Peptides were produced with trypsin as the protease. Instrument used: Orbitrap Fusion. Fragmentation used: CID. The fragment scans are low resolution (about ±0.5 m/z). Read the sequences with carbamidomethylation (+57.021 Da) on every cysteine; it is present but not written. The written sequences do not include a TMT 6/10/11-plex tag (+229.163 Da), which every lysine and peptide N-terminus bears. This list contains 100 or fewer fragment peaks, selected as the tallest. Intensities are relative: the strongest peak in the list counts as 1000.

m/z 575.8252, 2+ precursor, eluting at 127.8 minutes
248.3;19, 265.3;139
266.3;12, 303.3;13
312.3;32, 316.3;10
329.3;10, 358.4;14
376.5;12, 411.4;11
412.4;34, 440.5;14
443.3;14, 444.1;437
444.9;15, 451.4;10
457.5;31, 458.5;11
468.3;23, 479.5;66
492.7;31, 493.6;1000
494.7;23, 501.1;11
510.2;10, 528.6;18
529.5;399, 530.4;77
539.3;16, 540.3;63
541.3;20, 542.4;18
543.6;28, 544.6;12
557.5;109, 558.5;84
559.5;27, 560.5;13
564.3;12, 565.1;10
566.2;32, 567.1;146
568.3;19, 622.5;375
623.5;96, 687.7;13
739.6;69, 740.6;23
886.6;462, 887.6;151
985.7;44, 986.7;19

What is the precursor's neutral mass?
M = (m/z − 1.00728) × 2 = 1149.636 Da.

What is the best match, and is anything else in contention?
EGLPLM(+15.99)VF
How sure: fairly high

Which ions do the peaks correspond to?
886.6: b6+
529.5: b3+
622.5: y5+
887.6: b6+ isotope
567.1: prec-H2O++
265.3: y2+
623.5: y5+ isotope
530.4: b3+ isotope
739.6: b5+
985.7: b7+
412.4: y3+
740.6: b5+ isotope
986.7: b7+ isotope

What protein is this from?
Acetyl-CoA carboxylase 1 (Acaca, Q5SWU9), residues 2035 to 2042.